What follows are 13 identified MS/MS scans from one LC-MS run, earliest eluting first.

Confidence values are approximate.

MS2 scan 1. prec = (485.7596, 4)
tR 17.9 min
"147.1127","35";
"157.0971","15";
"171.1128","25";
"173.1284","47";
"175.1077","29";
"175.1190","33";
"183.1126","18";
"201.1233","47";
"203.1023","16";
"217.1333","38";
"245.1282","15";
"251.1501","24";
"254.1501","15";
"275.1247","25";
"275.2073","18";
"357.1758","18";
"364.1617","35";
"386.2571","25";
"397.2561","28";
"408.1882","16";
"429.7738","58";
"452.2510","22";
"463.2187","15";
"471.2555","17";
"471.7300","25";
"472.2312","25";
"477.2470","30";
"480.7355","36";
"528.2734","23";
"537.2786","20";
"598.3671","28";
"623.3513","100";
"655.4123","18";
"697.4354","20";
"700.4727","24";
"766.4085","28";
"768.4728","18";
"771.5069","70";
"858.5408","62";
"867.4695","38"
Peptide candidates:
- HHGKGEVQSIPFPEHLK, 90%
Theoretical neutral mass: 1939.0064 Da | Error: +1.5 ppm | Bonds covered: 6 of 16 | Measured neutral mass: 1939.009 Da
Matched peaks: 147.1127 y1; 275.1247 b2; 357.1758 internal EVQ; 364.1617 internal PEH; 397.2561 y3; 471.7300 b9-H2O(2+); 472.2312 b9-H2O(2+) M+1; 477.2470 internal PEHL; 480.7355 b9(2+); 528.2734 b10-H2O(2+); 537.2786 b10(2+); 623.3513 y5; 867.4695 y7
Probable second peptide in the scan: LSAAQLIKK, 2+, precursor 486.32. Ions: 201.1233 b2; 275.2073 y2; 471.2555 b5; 700.4727 y6; 771.5069 y7; 858.5408 y8

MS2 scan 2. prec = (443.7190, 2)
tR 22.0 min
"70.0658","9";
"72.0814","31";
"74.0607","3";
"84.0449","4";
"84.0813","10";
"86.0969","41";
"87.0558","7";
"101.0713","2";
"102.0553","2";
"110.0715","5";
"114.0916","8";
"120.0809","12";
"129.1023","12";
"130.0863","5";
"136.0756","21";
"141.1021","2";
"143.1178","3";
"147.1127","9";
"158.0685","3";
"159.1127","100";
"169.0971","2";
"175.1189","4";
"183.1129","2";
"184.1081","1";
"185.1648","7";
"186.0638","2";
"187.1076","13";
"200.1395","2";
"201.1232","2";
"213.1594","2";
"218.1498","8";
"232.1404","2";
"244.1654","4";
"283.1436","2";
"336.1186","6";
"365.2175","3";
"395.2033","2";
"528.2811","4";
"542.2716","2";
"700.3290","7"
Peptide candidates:
- SVGDYFAK, 99%
Theoretical neutral mass: 885.4232 Da | Error: +0.2 ppm | Bonds covered: 5 of 7 | Measured neutral mass: 885.423 Da
Matched peaks: 72.0814 imm(V); 84.0813 imm(K-NH3); 120.0809 imm(F); 129.1023 y1-H2O; 130.0863 y1-NH3; 136.0756 imm(Y); 147.1127 y1; 159.1127 a2; 169.0971 b2-H2O; 187.1076 b2; 200.1395 y2-H2O; 201.1232 y2-NH3; 218.1498 y2; 336.1186 internal GDY; 365.2175 y3; 528.2811 y4; 700.3290 y6

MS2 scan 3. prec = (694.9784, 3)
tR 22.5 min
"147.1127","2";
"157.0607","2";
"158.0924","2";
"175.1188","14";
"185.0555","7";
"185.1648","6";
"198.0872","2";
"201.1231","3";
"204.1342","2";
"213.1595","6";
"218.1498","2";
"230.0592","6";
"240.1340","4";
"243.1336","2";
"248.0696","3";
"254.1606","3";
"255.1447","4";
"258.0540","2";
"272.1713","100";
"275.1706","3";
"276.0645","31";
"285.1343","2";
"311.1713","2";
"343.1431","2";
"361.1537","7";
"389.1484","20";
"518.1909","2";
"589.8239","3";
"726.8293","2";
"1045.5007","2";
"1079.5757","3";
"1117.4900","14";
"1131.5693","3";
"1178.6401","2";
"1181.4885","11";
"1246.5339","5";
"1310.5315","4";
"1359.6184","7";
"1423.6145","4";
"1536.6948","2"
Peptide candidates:
- C(cam)DILEPTTM(ox)QGYDRDPR, 90%
Theoretical neutral mass: 2081.9146 Da | Error: -0.6 ppm | Bonds covered: 5 of 16 | Measured neutral mass: 2081.913 Da
Matched peaks: 158.0924 y1-NH3; 175.1188 y1; 243.1336 internal LE; 248.0696 a2; 254.1606 y2-H2O; 255.1447 y2-NH3; 258.0540 b2-H2O; 272.1713 y2; 276.0645 b2; 361.1537 a3; 389.1484 b3; 726.8293 y12(2+)

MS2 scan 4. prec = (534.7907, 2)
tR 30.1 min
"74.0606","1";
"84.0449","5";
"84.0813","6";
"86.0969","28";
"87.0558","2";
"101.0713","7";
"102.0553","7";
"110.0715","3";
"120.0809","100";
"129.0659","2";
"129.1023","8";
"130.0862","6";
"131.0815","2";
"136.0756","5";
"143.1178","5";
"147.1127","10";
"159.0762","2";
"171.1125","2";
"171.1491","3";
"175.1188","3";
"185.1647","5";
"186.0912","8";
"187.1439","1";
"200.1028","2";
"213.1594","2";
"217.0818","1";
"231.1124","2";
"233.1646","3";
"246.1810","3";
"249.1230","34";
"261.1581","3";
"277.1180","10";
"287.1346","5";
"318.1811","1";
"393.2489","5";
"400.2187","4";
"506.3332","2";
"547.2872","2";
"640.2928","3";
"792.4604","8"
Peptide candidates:
- FESAQLFVK, 99%
Theoretical neutral mass: 1067.5651 Da | Error: +1.6 ppm | Bonds covered: 5 of 8 | Measured neutral mass: 1067.567 Da
Matched peaks: 84.0449 imm(E-H2O); 84.0813 imm(K-NH3); 86.0969 imm(L/I); 101.0713 imm(Q); 102.0553 imm(E); 120.0809 imm(F); 129.1023 y1-H2O; 130.0862 y1-NH3; 131.0815 internal SA-CO; 147.1127 y1; 159.0762 internal SA; 200.1028 internal AQ; 217.0818 internal ES; 233.1646 internal LF-CO; 246.1810 y2; 249.1230 a2; 261.1581 internal LF; 277.1180 b2; 287.1346 internal SAQ; 393.2489 y3; 400.2187 internal SAQL; 506.3332 y4; 792.4604 y7

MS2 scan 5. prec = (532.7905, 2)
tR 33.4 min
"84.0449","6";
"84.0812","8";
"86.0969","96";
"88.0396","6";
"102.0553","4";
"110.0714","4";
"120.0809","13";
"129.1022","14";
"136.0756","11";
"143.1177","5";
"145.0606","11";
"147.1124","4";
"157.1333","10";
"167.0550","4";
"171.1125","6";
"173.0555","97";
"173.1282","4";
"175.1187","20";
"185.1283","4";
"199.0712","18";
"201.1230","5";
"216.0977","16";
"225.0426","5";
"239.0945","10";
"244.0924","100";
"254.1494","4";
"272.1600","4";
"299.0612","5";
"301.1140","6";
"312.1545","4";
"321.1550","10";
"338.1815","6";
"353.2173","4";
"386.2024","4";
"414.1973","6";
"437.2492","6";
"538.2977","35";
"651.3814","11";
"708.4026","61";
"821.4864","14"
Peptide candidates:
- DGALGITVYR, 99%
Theoretical neutral mass: 1063.5662 Da | Error: +0.2 ppm | Bonds covered: 8 of 9 | Measured neutral mass: 1063.566 Da
Matched peaks: 86.0969 imm(L/I); 88.0396 a1; 136.0756 imm(Y); 143.1177 internal LG-CO; 145.0606 a2; 157.1333 internal AL-CO; 171.1125 internal LG; 173.0555 b2; 173.1282 internal TV-CO; 175.1187 y1; 185.1283 internal AL; 201.1230 internal TV; 216.0977 a3; 244.0924 b3; 254.1494 internal GIT-H2O; 272.1600 internal GIT; 321.1550 y2-NH3; 338.1815 y2; 386.2024 a5; 414.1973 b5; 437.2492 y3; 538.2977 y4; 651.3814 y5; 708.4026 y6; 821.4864 y7

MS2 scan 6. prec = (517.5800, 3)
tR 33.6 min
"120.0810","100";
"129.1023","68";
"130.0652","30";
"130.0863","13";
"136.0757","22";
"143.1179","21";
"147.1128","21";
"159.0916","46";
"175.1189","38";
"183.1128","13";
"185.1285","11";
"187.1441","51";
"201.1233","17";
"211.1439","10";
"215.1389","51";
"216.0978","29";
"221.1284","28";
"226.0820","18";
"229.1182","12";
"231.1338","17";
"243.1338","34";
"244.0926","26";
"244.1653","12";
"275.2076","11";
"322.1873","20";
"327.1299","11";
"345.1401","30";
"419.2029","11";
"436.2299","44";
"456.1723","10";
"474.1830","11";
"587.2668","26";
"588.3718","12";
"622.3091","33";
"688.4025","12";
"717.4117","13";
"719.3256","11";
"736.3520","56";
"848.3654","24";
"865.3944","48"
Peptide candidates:
- IETNEVENWNFR, 99%
Theoretical neutral mass: 1549.7161 Da | Error: +1.3 ppm | Bonds covered: 9 of 11 | Measured neutral mass: 1549.718 Da
Matched peaks: 120.0810 imm(F); 159.0916 imm(W); 175.1189 y1; 201.1233 internal EV-CO; 215.1389 a2; 216.0978 internal TN; 226.0820 internal NE-H2O; 229.1182 internal EV; 243.1338 b2; 244.0926 internal NE; 322.1873 y2; 327.1299 internal ETN-H2O; 345.1401 internal ETN; 419.2029 y3-NH3; 436.2299 y3; 474.1830 internal ETNE; 587.2668 b5; 622.3091 y4; 719.3256 y11(2+); 736.3520 y5; 848.3654 y6-NH3; 865.3944 y6

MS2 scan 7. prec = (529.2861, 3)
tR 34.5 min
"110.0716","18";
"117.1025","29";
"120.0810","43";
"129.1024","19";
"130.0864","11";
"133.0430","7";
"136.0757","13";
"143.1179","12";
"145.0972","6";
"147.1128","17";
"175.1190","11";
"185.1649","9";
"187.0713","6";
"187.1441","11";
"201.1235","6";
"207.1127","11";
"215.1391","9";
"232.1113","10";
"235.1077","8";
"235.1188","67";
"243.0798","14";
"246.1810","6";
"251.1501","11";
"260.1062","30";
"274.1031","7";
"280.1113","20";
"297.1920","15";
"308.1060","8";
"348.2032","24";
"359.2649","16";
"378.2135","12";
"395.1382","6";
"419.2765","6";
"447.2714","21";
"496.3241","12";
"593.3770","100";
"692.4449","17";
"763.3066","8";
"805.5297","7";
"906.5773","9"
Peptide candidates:
- VC(cam)FSGETLVPHLVK, 99%
Theoretical neutral mass: 1584.8334 Da | Error: +1.9 ppm | Bonds covered: 9 of 13 | Measured neutral mass: 1584.836 Da
Matched peaks: 110.0716 imm(H); 120.0810 imm(F); 129.1024 y1-H2O; 130.0864 y1-NH3; 133.0430 imm(C(cam)); 147.1128 y1; 187.0713 internal GE; 187.1441 internal TL-CO; 207.1127 internal FS-CO; 215.1391 internal TL; 232.1113 a2; 235.1077 internal FS; 235.1188 internal PH; 246.1810 y2; 251.1501 internal HL; 260.1062 b2; 274.1031 internal SGE; 280.1113 internal C(cam)F-CO; 297.1920 y5(2+); 308.1060 internal C(cam)F; 348.2032 internal PHL; 359.2649 y3; 395.1382 internal C(cam)FS; 447.2714 internal LVPH; 496.3241 y4; 593.3770 y5; 692.4449 y6; 763.3066 b7-H2O; 805.5297 y7; 906.5773 y8

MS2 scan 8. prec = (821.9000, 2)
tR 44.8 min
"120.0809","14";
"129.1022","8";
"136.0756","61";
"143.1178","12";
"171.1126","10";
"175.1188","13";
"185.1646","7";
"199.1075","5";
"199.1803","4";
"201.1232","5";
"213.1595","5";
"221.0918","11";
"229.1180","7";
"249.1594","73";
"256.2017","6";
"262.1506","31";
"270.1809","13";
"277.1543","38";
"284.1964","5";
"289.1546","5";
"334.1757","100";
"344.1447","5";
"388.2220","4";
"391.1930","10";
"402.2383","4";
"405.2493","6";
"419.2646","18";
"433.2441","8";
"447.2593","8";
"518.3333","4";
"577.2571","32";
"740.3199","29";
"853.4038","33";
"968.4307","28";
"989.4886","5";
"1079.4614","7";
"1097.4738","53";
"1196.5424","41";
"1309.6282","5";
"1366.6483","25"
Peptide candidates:
- LYGLVEDLYGEESR, 99%
Theoretical neutral mass: 1641.7886 Da | Error: -1.9 ppm | Bonds covered: 11 of 13 | Measured neutral mass: 1641.785 Da
Matched peaks: 136.0756 imm(Y); 143.1178 internal GL-CO; 171.1126 internal GL; 175.1188 y1; 185.1646 internal LV-CO; 201.1232 internal VE-CO; 213.1595 internal LV; 221.0918 internal YG; 229.1180 internal VE; 249.1594 a2; 262.1506 y2; 270.1809 internal GLV; 277.1543 b2; 334.1757 b3; 344.1447 internal VED; 391.1930 y3; 419.2646 a4; 433.2441 internal YGLV; 447.2593 b4; 577.2571 y5; 740.3199 y6; 853.4038 y7; 968.4307 y8; 1079.4614 y9-H2O; 1097.4738 y9; 1196.5424 y10; 1309.6282 y11; 1366.6483 y12

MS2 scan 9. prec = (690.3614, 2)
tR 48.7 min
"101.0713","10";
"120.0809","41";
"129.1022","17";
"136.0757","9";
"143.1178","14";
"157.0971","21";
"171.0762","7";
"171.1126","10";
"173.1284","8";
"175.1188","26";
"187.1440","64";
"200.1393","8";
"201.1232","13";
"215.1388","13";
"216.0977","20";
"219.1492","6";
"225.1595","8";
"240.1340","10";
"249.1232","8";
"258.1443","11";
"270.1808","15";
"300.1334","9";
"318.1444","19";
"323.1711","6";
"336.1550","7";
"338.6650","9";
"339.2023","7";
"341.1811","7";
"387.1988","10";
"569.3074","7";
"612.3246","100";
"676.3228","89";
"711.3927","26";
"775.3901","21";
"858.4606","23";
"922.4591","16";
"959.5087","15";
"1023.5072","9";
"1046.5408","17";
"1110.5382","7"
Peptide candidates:
- VGLSTFVPWAM(ox)R, 99%
Theoretical neutral mass: 1378.7067 Da | Error: +1.1 ppm | Bonds covered: 7 of 11 | Measured neutral mass: 1378.708 Da
Matched peaks: 120.0809 imm(F); 129.1022 a2; 143.1178 internal GL-CO; 157.0971 b2; 171.1126 internal GL; 173.1284 internal LS-CO; 175.1188 y1; 201.1232 internal LS; 240.1340 internal GLS-H2O; 249.1232 internal TF; 258.1443 internal GLS; 270.1808 b3; 318.1444 internal STF-H2O; 336.1550 internal STF; 339.2023 b4-H2O; 612.3246 y5-CH4SO; 676.3228 y5; 711.3927 y6-CH4SO; 775.3901 y6; 858.4606 y7-CH4SO; 922.4591 y7; 959.5087 y8-CH4SO; 1023.5072 y8; 1046.5408 y9-CH4SO; 1110.5382 y9

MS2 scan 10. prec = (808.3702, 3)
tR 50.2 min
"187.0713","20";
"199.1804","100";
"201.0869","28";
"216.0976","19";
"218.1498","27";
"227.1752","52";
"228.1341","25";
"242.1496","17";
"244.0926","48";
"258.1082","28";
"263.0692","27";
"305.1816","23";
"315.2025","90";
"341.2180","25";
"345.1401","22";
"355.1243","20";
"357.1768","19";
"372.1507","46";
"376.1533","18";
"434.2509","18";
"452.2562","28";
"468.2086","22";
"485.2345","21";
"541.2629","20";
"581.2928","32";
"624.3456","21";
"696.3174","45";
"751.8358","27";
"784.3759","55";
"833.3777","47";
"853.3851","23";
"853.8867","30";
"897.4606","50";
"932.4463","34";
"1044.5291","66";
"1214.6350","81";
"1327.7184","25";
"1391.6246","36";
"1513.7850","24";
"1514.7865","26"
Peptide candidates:
- TGADM(ox)LLWQGEC(cam)IVHDEFSAK, 99%
Theoretical neutral mass: 2422.0933 Da | Error: -1.9 ppm | Bonds covered: 9 of 20 | Measured neutral mass: 2422.089 Da
Matched peaks: 218.1498 y2; 244.0926 internal GAD; 305.1816 y3; 345.1401 b4; 376.1533 internal DM(ox)L; 541.2629 b6-CH4SO; 581.2928 y5; 696.3174 y6; 751.8358 y13-NH3(2+); 833.3777 y7; 853.3851 y14(2+); 853.8867 y14(2+) M+1; 932.4463 y8; 1391.6246 y12
Probable second peptide in the scan: ILNEQLAEGEIGLFLC(cam)TAHPAK, 3+, precursor 808.76. Ions: 227.1752 b2; 315.2025 y3; 341.2180 b3; 624.3456 y6; 784.3759 y7; 897.4606 y8; 1044.5291 y9; 1214.6350 y11; 1327.7184 y12; 1513.7850 y14

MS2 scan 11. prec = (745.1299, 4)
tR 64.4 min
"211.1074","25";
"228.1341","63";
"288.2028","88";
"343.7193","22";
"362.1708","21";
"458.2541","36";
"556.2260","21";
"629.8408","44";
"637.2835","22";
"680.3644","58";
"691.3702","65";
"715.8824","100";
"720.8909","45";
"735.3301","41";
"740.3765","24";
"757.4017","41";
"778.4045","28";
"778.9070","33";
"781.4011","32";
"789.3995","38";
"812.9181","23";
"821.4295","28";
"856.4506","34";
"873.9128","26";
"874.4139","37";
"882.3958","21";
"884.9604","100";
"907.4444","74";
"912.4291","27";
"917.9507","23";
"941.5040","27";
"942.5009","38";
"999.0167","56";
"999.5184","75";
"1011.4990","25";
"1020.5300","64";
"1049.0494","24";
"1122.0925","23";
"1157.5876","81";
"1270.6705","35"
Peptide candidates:
- NLTDYGAFVDLGGVDGLLHITDMAWKR, 99%
Theoretical neutral mass: 2976.4804 Da | Error: +3.4 ppm | Bonds covered: 14 of 26 | Measured neutral mass: 2976.490 Da
Matched peaks: 211.1074 b2-NH3; 228.1341 b2; 362.1708 internal FVD; 691.3702 y5; 720.8909 y12(2+); 735.3301 b7; 778.4045 y13(2+); 778.9070 y13(2+) M+1; 856.4506 y15(2+); 882.3958 b8; 884.9604 y16(2+); 907.4444 y7; 941.5040 y17(2+); 999.0167 y18(2+); 999.5184 y18(2+) M+1; 1020.5300 y8; 1122.0925 y20(2+); 1157.5876 y9; 1270.6705 y10

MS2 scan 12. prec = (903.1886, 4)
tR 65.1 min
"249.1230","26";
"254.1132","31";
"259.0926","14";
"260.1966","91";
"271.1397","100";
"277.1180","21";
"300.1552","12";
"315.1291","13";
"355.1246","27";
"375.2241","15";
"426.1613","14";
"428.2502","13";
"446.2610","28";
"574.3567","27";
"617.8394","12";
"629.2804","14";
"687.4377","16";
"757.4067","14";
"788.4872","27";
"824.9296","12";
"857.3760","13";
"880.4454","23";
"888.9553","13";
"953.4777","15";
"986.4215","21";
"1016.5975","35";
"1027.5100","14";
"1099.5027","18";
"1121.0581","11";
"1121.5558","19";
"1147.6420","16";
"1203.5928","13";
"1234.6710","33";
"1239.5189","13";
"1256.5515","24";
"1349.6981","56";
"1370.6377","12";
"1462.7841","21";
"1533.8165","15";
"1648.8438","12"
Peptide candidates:
- NGVEEIQHYGELSTFEQDALDSMLDTLKADIK, 99%
Theoretical neutral mass: 3608.7192 Da | Error: +1.7 ppm | Bonds covered: 18 of 31 | Measured neutral mass: 3608.725 Da
Matched peaks: 249.1230 internal TF; 254.1132 b3-NH3; 259.0926 internal EE; 260.1966 y2; 271.1397 b3; 277.1180 internal FE; 300.1552 internal GEL; 315.1291 internal QDA; 375.2241 y3; 428.2502 y4-H2O; 446.2610 y4; 574.3567 y5; 617.8394 y11(2+); 687.4377 y6; 788.4872 y7; 824.9296 y15(2+); 880.4454 y16-NH3(2+); 888.9553 y16(2+); 953.4777 y17(2+); 1016.5975 y9; 1121.0581 y20(2+); 1121.5558 y20(2+) M+1; 1147.6420 y10; 1234.6710 y11; 1239.5189 b11-NH3; 1256.5515 b11; 1349.6981 y12; 1462.7841 y13; 1533.8165 y14; 1648.8438 y15

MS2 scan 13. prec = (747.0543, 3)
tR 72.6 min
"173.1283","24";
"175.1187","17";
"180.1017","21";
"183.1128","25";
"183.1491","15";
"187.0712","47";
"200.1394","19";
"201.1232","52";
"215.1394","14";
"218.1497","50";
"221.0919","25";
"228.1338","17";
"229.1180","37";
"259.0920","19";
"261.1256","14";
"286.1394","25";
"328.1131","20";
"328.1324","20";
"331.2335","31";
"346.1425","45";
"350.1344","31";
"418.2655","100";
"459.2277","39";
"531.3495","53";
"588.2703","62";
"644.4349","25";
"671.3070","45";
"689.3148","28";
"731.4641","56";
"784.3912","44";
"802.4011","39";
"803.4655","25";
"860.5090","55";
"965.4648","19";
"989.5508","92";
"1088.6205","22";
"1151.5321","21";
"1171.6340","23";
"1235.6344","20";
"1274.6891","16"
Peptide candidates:
- PTM(ox)IETLYGEVEESILSIAK, 99%
Theoretical neutral mass: 2238.1341 Da | Error: +3.1 ppm | Bonds covered: 15 of 19 | Measured neutral mass: 2238.141 Da
Matched peaks: 187.0712 internal GE; 200.1394 y2-H2O; 201.1232 y2-NH3; 215.1394 internal TL; 218.1497 y2; 221.0919 internal YG; 229.1180 internal EV; 259.0920 internal EE; 261.1256 internal M(ox)I; 286.1394 internal GEV; 328.1324 b3-H2O; 331.2335 y3; 346.1425 b3; 350.1344 internal YGE; 418.2655 y4; 459.2277 b4; 531.3495 y5; 588.2703 b5; 644.4349 y6; 671.3070 b6-H2O; 689.3148 b6; 731.4641 y7; 784.3912 b7-H2O; 802.4011 b7; 860.5090 y8; 965.4648 b8; 989.5508 y9; 1088.6205 y10; 1151.5321 b10; 1274.6891 y12

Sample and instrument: Origin (species): Aliivibrio salmonicida LFI1238. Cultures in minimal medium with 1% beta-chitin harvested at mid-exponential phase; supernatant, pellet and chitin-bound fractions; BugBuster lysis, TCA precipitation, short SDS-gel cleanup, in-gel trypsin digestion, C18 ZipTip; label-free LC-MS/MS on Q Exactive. Sample conditions: strain: LFI1238; medium: minimal medium with 1% beta-chitin as sole carbon source; time: mid-exponential phase. Proteins were subjected to digestion with trypsin. MS instrument: Q Exactive | fragmentation: HCD.